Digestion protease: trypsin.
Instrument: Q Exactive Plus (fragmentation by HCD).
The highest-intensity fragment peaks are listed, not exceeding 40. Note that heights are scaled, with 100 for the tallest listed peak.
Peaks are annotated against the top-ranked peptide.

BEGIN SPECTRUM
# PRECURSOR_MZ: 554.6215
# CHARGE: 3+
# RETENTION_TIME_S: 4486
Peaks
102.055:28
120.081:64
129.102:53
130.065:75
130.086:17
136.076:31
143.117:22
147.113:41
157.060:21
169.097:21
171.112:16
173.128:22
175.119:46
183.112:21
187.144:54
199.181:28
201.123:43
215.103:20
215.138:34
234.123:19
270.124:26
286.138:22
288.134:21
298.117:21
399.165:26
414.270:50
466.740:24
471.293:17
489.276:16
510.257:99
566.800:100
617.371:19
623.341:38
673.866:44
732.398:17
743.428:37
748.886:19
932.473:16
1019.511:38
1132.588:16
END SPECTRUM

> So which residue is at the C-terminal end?
Arginine, i.e. R.

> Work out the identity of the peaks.
175.119 y1 +R
489.276 y4 +NSL
617.371 y5 +K
732.398 y6 +D
932.473 y8 +AE
466.740 y8²⁺
1019.511 y9 +S
510.257 y9²⁺
1132.588 y10 +L
566.800 y10²⁺
623.341 y11²⁺ +L
673.866 y12²⁺ +T
298.117 b2-H2O
399.165 b3-H2O
102.055 a1
288.134 a2
173.128 int LS-CO
183.112 int LS-H2O
187.144 int TL-CO
201.123 int LS
215.138 int TL

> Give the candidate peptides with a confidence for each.
1. EWTLLSAEDKNSLR (prob. 99%)

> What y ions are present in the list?
y1, y4, y5, y6, y8, y9, y10, y11 and y12.

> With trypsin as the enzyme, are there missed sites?
Yes, 1: after K10.

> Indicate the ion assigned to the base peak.
At m/z 566.800: y10²⁺, corresponding to the last 10 residues (LSAEDKNSLR), charge 2+.

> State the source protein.
Exportin-4 (AXG93_1433s1180, A0A176W902), residues 76 to 89; the same sequence is also encoded elsewhere (other genes: 1).